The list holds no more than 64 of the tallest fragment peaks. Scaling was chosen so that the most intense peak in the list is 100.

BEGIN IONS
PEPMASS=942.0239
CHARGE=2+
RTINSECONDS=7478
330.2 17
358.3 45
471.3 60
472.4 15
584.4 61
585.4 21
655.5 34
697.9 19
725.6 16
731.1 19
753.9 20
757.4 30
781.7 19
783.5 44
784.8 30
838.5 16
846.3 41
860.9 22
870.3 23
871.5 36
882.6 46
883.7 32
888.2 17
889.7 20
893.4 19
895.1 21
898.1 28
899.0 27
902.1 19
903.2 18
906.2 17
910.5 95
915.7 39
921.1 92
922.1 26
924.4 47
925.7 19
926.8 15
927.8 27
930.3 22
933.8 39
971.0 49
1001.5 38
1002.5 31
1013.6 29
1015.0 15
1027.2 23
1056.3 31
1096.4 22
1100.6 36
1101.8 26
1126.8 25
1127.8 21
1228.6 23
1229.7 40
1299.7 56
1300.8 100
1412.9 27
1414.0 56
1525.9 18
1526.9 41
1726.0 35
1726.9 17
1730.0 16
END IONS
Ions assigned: 757.4 is y6; 870.3 is y7 +L; 1001.5 is y8 +M; 1100.6 is y9 +V; 1228.6 is y10 +Q; 1299.7 is y11 +A; 1412.9 is y12 +I; 1525.9 is y13 +L; 358.3 is b1 +(+229.16)-Q; 471.3 is b2 +L; 584.4 is b3 +I; 655.5 is b4 +A; 783.5 is b5 +Q; 882.6 is b6 +V; 1013.6 is b7 +M; 1126.8 is b8 +L; 697.9 is y12-H2O²⁺; 330.2 is a1; 472.4 is b2 isotope; 585.4 is b3 isotope; 883.7 is b6 isotope; 1101.8 is y9 isotope; 1127.8 is b8 isotope
Peptide call: (+229.16)-QLIAQVMLYSQGFR (confidence 99%)
Theoretical neutral mass: 1882.0338 Da
Bonds covered: 8 of 13
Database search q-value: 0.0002
Protein's organism: Homo sapiens
Residues whose order the peaks leave open: Y9-R14

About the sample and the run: Sample: Homo sapiens. Experimental condition: material: cells; health: high grade serous ovarian cancer; extract: acetyl-lysine peptide enrichment (acetylome); multiplexed conditions: cell line pairs (platinum-sensitive and resistant), carboplatin 8 h, 24 h or vehicle, plus bridge channel. Proteins were digested with trypsin. MS2 spectra: CID, acquired on Orbitrap Fusion. The fragment scans are low resolution (about ±0.5 m/z).